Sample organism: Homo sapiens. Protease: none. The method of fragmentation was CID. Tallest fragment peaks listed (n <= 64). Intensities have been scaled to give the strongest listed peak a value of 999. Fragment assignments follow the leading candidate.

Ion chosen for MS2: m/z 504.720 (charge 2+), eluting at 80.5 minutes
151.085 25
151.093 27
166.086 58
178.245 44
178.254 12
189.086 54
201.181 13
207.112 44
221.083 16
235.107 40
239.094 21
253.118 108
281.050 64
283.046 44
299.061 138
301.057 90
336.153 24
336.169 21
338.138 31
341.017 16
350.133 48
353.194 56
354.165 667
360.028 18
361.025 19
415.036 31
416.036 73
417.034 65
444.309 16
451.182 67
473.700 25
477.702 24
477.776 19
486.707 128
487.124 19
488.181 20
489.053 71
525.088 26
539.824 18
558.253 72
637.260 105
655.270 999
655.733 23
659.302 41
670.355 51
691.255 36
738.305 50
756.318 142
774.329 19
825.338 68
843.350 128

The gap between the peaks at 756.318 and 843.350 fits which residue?
Taking the difference yields 87.032, in agreement with serine (S), residue mass 87.032.

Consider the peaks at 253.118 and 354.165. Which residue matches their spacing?
Between the peaks lies a gap of 101.047, matching threonine (T), for which the residue mass is 101.048.

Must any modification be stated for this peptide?
No reportable modification.

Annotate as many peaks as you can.
166.09,y1
253.12,y2
354.17,y3
558.25,y5
659.30,y6
774.33,y7
235.11,b2
350.13,b3
451.18,b4
655.27,b6
756.32,b7
843.35,b8
336.15,y3-18
637.26,b6-18
738.31,b7-18
825.34,b8-18
207.11,a2
189.09,int TS

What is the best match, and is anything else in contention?
SFDTGFTSF
Chance of being right: 0.99

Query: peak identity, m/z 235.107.
m/z 235.107 corresponds to b2, i.e. the first 2 residues (SF), charge 1+.

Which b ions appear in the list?
b2, b3, b4, b6, b7 and b8.

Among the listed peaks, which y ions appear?
y1, y2, y3, y5, y6 and y7.